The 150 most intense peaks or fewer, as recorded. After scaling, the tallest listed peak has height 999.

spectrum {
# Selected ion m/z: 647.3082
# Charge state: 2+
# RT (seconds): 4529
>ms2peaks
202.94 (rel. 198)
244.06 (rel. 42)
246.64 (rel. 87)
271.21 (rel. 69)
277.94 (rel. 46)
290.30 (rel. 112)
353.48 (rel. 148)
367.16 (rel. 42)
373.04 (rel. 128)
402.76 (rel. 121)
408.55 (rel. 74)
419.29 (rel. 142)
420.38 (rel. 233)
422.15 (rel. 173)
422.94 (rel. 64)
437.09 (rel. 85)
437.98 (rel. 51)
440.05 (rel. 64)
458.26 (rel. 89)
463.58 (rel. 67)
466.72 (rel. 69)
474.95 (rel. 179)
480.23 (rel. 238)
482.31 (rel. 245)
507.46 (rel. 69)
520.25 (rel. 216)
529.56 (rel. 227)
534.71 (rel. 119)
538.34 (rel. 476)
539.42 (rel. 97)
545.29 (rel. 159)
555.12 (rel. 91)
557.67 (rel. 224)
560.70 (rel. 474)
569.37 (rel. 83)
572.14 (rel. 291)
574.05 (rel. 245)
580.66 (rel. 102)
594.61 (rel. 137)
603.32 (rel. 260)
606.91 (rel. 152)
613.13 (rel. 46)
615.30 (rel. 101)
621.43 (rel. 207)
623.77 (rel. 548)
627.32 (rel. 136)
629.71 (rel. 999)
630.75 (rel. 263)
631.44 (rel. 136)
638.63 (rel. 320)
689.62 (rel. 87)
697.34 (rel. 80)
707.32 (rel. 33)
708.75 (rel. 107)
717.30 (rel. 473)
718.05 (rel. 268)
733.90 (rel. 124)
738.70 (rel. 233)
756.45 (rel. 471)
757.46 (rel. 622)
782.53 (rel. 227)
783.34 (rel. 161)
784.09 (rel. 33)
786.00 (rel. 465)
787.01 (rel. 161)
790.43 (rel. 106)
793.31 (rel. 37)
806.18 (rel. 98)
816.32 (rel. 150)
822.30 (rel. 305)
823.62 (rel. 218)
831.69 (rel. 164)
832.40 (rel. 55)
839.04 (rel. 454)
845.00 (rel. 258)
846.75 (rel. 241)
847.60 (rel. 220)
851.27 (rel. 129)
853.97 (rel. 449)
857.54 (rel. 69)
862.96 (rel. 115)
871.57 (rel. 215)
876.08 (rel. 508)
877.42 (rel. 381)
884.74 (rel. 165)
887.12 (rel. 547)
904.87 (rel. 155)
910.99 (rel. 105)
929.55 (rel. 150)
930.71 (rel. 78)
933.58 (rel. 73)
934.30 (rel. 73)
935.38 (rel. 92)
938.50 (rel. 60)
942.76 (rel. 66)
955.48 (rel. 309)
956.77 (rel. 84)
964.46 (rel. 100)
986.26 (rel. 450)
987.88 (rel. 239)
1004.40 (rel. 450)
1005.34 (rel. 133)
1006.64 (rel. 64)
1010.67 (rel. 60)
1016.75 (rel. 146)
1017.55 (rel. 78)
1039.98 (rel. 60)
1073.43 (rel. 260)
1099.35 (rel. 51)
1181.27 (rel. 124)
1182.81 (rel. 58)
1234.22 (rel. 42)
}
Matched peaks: y2 or b2-H2O (202.94), y4 or b4-H2O (437.09), y5 (538.34), y5+i (539.42), parent-H2O²⁺ (638.63), b7 (756.45), b8 (857.54), y9 (986.26), b9 (1004.40), b9+i (1005.34), y10 or b10-H2O (1073.43)
Best match: GYSFSLTTFSPS
Assignment confidence: 99%
Modifications: none
Formula: C60H84N12O20
Monoisotopic mass: 1292.5925 Da
Mass error: +7.2 ppm
Backbone bonds with an ion: 4 of 11
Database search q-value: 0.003
Organism: Homo sapiens
Observed mass: 1292.602 Da

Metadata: Species sampled: Homo sapiens. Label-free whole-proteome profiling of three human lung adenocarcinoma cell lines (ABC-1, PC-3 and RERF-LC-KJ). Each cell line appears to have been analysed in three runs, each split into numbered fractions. Protease used: trypsin. Fragmentation by CID; spectra measured on LTQ Orbitrap. Low-resolution MS/MS; allow 0.5 m/z on fragment masses.